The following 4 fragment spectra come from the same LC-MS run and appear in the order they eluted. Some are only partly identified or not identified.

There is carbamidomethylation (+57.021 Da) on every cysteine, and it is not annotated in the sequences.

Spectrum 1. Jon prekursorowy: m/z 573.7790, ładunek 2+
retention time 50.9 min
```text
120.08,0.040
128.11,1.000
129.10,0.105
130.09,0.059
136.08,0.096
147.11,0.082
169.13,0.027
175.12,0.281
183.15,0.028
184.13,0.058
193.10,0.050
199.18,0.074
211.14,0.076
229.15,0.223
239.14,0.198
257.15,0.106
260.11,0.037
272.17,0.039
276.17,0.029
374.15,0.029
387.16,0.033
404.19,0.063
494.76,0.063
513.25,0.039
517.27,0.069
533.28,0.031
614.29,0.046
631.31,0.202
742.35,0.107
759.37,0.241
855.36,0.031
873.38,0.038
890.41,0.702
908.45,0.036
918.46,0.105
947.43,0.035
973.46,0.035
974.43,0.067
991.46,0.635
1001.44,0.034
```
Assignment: [+42.0106]-LTMQNLNDR (low, 50%) / [+42.0106]-ITMQNLNDR (low, 50%)
Peak assignments (first sequence):
ion	m/z
y1+	175.12
y3+	404.19
y4+	517.27
y5+	631.31
y6+	759.37
y7+	890.41
y8+	991.46
b2+	257.15
y3-NH3+	387.16
y5-NH3+	614.29
y6-NH3+	742.35
y7-NH3+	873.38
y8-H2O+	973.46
y8-NH3+	974.43
b2-H2O+	239.14
a1+	128.11
a2+	229.15
int(MQ)	260.11
int(MQN)	374.15

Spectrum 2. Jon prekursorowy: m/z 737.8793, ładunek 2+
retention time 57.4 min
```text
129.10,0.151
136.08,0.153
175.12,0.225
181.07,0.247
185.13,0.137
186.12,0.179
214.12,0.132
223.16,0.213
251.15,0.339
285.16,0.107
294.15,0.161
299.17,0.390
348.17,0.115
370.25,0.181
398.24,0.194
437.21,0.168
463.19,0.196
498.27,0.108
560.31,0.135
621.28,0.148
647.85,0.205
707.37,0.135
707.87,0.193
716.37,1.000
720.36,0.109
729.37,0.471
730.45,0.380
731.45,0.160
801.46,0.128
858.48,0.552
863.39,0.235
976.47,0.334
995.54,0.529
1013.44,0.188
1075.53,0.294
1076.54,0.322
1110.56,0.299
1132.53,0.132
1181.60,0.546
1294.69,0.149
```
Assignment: [+43.0058]-HLADHGQLSGIQR (very high, 99%)
Protein match: Small ribosomal subunit protein uS14m (MRPS14, O60783); Location: 113-125; Residues the ladder does not order: Q7-L8, S9-Q12
Peak assignments:
ion	m/z
y1+	175.12
y5+	560.31
y7+	801.46
y8+	858.48
y9+	995.54
y9++	498.27
y10+	1110.56
y11+	1181.60
y12+	1294.69
y12++	647.85
b1+	181.07
b2+	294.15
p-NH3++	729.37
int(GQL)	299.17
int(LADH)	437.21

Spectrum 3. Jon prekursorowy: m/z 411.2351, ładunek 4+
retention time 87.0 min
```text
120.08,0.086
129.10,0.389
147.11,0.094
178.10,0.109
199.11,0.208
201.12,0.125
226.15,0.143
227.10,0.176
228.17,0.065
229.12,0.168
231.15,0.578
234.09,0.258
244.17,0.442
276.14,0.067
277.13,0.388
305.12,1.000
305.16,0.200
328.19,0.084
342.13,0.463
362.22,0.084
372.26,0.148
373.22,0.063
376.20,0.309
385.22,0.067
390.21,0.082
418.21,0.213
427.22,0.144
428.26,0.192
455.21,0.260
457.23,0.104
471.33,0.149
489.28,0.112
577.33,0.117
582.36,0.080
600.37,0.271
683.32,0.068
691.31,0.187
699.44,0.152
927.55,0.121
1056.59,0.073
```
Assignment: [+42.0106]-VYALPEDLVEVKPK (high, 90%)
Protein match: Plastin-3 (PLS3, P13797); Location: 600-613; Residues the ladder does not order: V1-L4, D7-L8
Peak assignments:
ion	m/z
y1+	147.11
y2+	244.17
y3+	372.26
y4+	471.33
y5+	600.37
y6+	699.44
y8+	927.55
y9+	1056.59
y10++	577.33
y10+++	385.22
y1-H2O+	129.10
y2-H2O+	226.15
y5-H2O+	582.36
int(DLV)	328.19
int(PED)	342.13
int(LPED)	455.21
int(EDLV)	457.23
int(PEDLVE)	683.32

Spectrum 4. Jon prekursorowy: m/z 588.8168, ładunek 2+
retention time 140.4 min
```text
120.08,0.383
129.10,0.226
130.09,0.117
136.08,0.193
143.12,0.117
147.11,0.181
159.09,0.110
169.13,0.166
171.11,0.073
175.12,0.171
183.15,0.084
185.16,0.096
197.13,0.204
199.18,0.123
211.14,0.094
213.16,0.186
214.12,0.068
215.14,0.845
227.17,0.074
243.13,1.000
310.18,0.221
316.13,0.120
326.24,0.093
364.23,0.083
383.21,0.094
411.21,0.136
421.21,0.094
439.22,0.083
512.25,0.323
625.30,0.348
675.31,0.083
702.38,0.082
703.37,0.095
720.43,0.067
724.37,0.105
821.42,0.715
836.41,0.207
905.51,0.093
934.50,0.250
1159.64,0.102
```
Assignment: LQ[+0.9840]LPVWEYK (very high, 99%)
Protein match: ATP-dependent RNA helicase DHX15 (DHX15, O43143); Location: 135-143; Residues the ladder does not order: L1-Q2
Peak assignments:
ion	m/z
y1+	147.11
y2+	310.18
y3+	439.22
y4+	625.30
y5+	724.37
y6+	821.42
y6++	411.21
y7+	934.50
b2+	243.13
y1-H2O+	129.10
y1-NH3+	130.09
y3-H2O+	421.21
a2+	215.14
int(PV-CO)	169.13
int(LP-CO)	183.15
int(PV)	197.13
int(LP)	211.14
int(WE)	316.13
int(PVW)	383.21
int(PVWE)	512.25
int(PVWEY)	675.31
imm. Y	136.08
imm. W	159.09

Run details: The sample comes from Homo sapiens. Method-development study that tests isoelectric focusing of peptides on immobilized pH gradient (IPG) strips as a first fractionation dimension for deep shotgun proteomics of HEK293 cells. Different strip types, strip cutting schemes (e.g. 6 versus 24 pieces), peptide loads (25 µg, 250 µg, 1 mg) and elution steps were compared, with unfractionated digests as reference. Sample details: run type: fraction series; strain: HEK293; material: cells; dose: 250 µg peptide; fraction: 05. The protease used was trypsin. Note that fragmentation was by HCD.